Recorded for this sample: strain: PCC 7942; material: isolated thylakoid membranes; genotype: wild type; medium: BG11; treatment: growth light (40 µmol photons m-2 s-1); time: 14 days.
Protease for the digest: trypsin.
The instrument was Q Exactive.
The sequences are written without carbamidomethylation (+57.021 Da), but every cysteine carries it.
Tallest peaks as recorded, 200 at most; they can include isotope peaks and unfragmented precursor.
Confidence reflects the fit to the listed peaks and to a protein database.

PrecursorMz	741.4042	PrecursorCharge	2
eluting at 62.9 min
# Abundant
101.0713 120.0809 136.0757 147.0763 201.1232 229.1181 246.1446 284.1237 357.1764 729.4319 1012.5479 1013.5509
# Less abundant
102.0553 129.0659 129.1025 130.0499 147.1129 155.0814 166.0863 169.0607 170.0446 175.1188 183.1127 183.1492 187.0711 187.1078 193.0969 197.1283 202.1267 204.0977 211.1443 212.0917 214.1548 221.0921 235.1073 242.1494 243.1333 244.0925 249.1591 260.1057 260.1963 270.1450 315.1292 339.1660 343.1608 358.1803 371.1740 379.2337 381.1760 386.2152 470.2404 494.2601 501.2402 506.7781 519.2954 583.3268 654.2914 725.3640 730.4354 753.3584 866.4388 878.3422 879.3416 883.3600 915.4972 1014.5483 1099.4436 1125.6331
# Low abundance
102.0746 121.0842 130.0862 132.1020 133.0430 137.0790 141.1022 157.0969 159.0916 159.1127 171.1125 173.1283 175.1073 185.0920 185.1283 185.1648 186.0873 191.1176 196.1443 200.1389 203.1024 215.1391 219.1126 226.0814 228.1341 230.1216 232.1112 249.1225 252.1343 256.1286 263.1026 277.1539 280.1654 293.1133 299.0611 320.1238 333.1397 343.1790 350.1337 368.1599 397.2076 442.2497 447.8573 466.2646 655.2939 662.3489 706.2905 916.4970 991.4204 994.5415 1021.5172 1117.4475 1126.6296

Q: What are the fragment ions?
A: 101.0713 Q immonium | 102.0553 E immonium | 102.0746 Q immonium isotope | 129.1025 y1-H2O | 130.0862 y1-NH3 | 133.0430 C(cam) immonium | 147.1129 y1 | 201.1232 a2 | 202.1267 a2 isotope | 229.1181 b2 | 230.1216 b2 isotope | 260.1963 y2 | 284.1237 PGE internal | 339.1660 b3-H2O | 357.1764 b3 | 358.1803 b3 isotope | 371.1740 PLC internal | 381.1760 PGEP internal | 397.2076 LPGE internal | 470.2404 PLCV internal | 494.2601 PGEPL internal | 506.7781 y9++ | 519.2954 y4 | 583.3268 PLCVI internal | 654.2914 PGEPLC internal | 655.2939 PGEPLC internal isotope | 729.4319 y6 | 730.4354 y6 isotope | 915.4972 y8 | 916.4970 y8 isotope | 994.5415 y9-H2O | 1012.5479 y9 | 1013.5509 y9 isotope | 1014.5483 y9 2nd isotope | 1125.6331 y10 | 1126.6296 y10 isotope

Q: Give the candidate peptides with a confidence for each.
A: DLQLPGEPLCVIK
Certainty: near certain

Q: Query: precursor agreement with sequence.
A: theoretical_mz=741.4053; error=-1.4 ppm.